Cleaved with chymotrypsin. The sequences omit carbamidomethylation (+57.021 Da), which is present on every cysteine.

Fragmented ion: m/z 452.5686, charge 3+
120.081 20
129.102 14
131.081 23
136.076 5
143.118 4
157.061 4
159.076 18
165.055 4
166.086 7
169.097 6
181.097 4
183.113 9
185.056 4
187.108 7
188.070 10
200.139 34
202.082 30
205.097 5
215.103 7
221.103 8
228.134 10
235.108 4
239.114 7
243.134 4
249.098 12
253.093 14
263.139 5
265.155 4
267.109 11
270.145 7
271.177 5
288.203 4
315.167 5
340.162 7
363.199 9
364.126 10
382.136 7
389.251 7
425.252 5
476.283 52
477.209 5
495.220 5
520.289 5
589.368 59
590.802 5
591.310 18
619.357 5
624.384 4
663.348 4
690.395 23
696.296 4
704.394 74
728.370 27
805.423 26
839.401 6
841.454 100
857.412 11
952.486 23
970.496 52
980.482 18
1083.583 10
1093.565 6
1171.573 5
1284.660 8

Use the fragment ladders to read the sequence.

At charge 3+, a precursor m/z of 452.5686 gives a neutral mass of 1354.684 Da.

y series, read from the C-terminus, beginning at water plus a proton (19.018):
y2 288.203: +269.185 = possibly L/I + R (order not shown)
y3 389.251: +101.048 = T
y4 476.283: +87.032 = S
y5 589.368: +113.085 = L/I
y6 704.394: +115.026 = D
y7 841.454: +137.060 = H
y8 970.496: +129.042 = E
y9 1083.583: +113.087 = L/I
y11 1284.660: +201.077 = possibly N + S (order not shown)
Subtracting the last y ion from MH+: 71.03 = A

These steps get as far as A{201.077}LEHDLST{269.185}, leaving the gaps open. Any L could be I.

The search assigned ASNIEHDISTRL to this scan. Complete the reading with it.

SN accounts for the 201.077 gap (calc. 201.075).
RL accounts for the 269.185 gap (calc. 269.185).
Whole peptide: calculated 1354.684 Da, measured 1354.684.

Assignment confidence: 99%
Fragment matches: 131.081 = a2+, 159.076 = b2+, 200.139 = int. NI-CO, 202.082 = int. SN, 228.134 = int. NI, 239.114 = int. EH-CO, 243.134 = int. IE, 249.098 = int. EH-H2O, 253.093 = int. HD, 267.109 = int. EH, 271.177 = y2-NH3+, 288.203 = y2+, 315.167 = int. SNI, 364.126 = int. EHD-H2O, 382.136 = int. EHD, 389.251 = y3+, 476.283 = y4+, 495.220 = int. IEHD, 589.368 = y5+, 590.802 = y10-NH3++, 704.394 = y6+, 841.454 = y7+, 952.486 = y8-H2O+, 970.496 = y8+, 1083.583 = y9+, 1284.660 = y11+